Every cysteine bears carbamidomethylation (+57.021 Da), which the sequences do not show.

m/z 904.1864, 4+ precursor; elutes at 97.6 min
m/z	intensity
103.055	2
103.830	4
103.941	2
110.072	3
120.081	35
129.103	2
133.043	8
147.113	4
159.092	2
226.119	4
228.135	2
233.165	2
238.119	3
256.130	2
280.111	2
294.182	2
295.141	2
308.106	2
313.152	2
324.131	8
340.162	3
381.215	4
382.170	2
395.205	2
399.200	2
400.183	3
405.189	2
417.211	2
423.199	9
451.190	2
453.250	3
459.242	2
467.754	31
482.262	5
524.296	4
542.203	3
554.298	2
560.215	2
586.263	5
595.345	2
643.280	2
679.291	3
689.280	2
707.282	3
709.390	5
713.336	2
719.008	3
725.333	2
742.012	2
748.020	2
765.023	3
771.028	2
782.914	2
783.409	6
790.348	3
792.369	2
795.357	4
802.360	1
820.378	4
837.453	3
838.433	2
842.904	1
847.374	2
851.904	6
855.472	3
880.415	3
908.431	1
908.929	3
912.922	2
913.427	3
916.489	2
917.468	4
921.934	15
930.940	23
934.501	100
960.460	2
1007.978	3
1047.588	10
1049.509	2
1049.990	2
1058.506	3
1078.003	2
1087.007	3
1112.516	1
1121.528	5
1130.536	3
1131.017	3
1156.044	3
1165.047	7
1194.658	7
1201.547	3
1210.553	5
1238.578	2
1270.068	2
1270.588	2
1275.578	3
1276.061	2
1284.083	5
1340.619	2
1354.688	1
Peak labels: 147.113 [y_1], 294.182 [y_2], 381.215 [y_3], 482.262 [y_4], 595.345 [y_5], 709.390 [y_6], 837.453 [y_7], 934.501 [y_8], 467.754 [y_8 2+], 1047.588 [y_9], 524.296 [y_9 2+], 1194.658 [y_10], 1354.688 [y_11], 324.131 [b_3], 423.199 [b_4], 586.263 [b_5], 643.280 [b_6], 790.348 [b_7], 847.374 [b_8], 960.460 [b_9], 795.357 [b_14 2+], 851.904 [b_15 2+], 880.415 [b_16 2+], 930.940 [b_17 2+], 1007.978 [b_19 2+], 1058.506 [b_20 2+], 1087.007 [b_21 2+], 1130.536 [b_22 2+], 1210.553 [b_23 2+], 1284.083 [b_24 2+], 1340.619 [b_25 2+], 129.103 [y_1-H2O], 916.489 [y_8-H2O], 917.468 [y_8-NH3], 459.242 [y_8-NH3 2+], 405.189 [b_4-H2O], 842.904 [b_15-H2O 2+], 921.934 [b_17-H2O 2+], 1049.990 [b_20-NH3 2+], 1078.003 [b_21-H2O 2+], 1121.528 [b_22-H2O 2+], 1201.547 [b_23-H2O 2+], 395.205 [a_4], 226.119 [int(PQ)], 228.135 [int(NL)], 238.119 [int(GTP-H2O)], 256.130 [int(GTP)], 280.111 [int(CF-CO)], 308.106 [int(CF)], 313.152 [int(GTPG)], 340.162 [int(PQN)], 400.183 [int(PGTGS)], 453.250 [int(IPQN)], 554.298 [int(PQNLT)], 560.215 [int(PGTGSC)], 110.072 [Imm-H], 120.081 [Imm-F], 133.043 [Imm-C(cam)]
Ranking:
- EGHVYGFGLSNYHQLGTPGTGSCFIPQNLTSFK: secure
Formula: C163H237N43O49S
Monoisotopic mass: 3612.7096 Da
Error: +1.9 ppm
Share of listed intensity explained: 79%
Bonds covered: 25 of 32
From protein: Regulator of chromosome condensation (Rcc1, Q8VE37)
Protein positions: 258-290
Taxon: Mus musculus

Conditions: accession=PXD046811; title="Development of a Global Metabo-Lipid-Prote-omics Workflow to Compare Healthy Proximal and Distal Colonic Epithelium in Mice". The sample derives from Mus musculus. Conditions of this sample: genotype: wild type; health: healthy. Digestion was done with trypsin. Fragmentation: HCD; instrument: Q Exactive HF-X.